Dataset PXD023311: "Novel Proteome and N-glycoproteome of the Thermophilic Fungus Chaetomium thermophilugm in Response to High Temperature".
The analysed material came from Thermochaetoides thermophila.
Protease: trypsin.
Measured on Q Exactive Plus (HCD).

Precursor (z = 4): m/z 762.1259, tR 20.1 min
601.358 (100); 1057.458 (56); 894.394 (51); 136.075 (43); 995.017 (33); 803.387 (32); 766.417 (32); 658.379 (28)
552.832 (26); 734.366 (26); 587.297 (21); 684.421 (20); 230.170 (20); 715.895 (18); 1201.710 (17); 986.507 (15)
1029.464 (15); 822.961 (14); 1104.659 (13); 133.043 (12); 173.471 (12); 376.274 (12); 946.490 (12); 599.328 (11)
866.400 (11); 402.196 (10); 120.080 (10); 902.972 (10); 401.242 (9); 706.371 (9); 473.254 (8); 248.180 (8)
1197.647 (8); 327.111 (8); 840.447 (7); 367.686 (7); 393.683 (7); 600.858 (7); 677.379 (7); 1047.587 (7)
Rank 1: (tmt)-QDNFC(cam)YPSC(cam)LTDNPPC(cam)NK(tmt)K(tmt) - almost certain, 99%
PTMs: a TMT 6/10/11-plex tag on the N-terminus, carbamidomethylation on C5, carbamidomethylation on C9, carbamidomethylation on C16, a TMT 6/10/11-plex tag on K18 and a TMT 6/10/11-plex tag on K19; Elemental formula: C122[13C]12H208N31[15N]3O40S3; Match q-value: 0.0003; Protein match: Replication protein A subunit (CTHT_0051760, G0SDH1); Taxon: Chaetomium thermophilum; Neutral mass: 3044.474 Da
Ions assigned: 120.08 is F immonium | 133.04 is C(cam) immonium | 136.08 is Y immonium | 230.17 is intact tag | 376.27 is y(1) | 401.24 is y(6)^3 | 473.25 is b(2) | 552.83 is y(5)^2 | 587.30 is b(3) | 601.36 is y(6)^2 | 658.38 is y(7)^2 | 706.37 is a(4) | 715.90 is y(8)^2 | 734.37 is b(4) | 766.42 is y(9)^2 | 822.96 is y(10)^2 | 866.40 is a(5) | 894.39 is b(5) | 902.97 is y(11)^2 | 946.49 is y(12)^2 | 986.51 is y(13)-NH3^2 | 995.02 is y(13)^2 | 1029.46 is a(6) | 1057.46 is b(6) | 1104.66 is y(5) | 1201.71 is y(6)